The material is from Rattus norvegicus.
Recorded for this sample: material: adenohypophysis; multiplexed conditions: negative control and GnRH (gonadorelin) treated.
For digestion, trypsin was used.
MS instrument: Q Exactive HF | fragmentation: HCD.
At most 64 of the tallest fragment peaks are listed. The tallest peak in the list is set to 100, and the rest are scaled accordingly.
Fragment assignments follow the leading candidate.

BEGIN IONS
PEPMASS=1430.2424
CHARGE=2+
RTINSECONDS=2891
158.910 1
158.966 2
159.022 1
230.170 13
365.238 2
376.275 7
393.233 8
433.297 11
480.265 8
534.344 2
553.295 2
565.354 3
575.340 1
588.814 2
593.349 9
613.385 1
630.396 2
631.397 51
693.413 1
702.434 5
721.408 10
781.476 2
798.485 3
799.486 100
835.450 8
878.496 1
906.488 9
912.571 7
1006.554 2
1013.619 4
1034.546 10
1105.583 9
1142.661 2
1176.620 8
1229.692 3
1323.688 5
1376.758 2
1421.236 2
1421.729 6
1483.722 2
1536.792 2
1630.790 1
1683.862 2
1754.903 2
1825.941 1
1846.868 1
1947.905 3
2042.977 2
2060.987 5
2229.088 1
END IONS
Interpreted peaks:
m/z 799.49: y6
m/z 631.40: y4
m/z 230.17: cleaved tag
m/z 433.30: y2
m/z 1034.55: b7
m/z 721.41: b4
m/z 593.35: b3
m/z 1105.58: b8
m/z 906.49: b6
m/z 1176.62: b9
m/z 480.27: b2
m/z 835.45: b5
m/z 393.23: b1
m/z 376.28: y1
m/z 912.57: y7
m/z 1421.73: parent-NH3^2
m/z 702.43: y5
m/z 2060.99: b16
m/z 1323.69: b10
m/z 1013.62: y8
m/z 565.35: a3
m/z 1229.69: y10
m/z 1947.91: b15
m/z 1421.24: parent-H2O^2
m/z 365.24: a1
m/z 1536.79: y12
m/z 2042.98: b16-H2O
m/z 1483.72: b11
m/z 1683.86: y13
m/z 1142.66: y9
m/z 781.48: y6-H2O
m/z 1376.76: y11
m/z 534.34: y3
m/z 1754.90: y14
m/z 1006.55: a7
m/z 878.50: a6
m/z 1846.87: b14
m/z 2229.09: b18
m/z 1825.94: y15
m/z 1630.79: b12
m/z 613.39: y4-H2O
m/z 693.41: a4
m/z 575.34: b3-H2O
Plausible peptides:
- [+229.1629]-YSIQNAQAAFC[+57.0215]FSETIPAPTGK[+229.1629]: 99%
PTMs: a TMT 6/10/11-plex tag on the N-terminus, carbamidomethylation on C11 and a TMT 6/10/11-plex tag on K22
Molecular formula: C123[13C]8H201N29[15N]2O38S
Matched intensity: 96%
Cleavages seen: 21 of 21
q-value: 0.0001
Taxon: Rattus norvegicus
Stretches of unproven order: none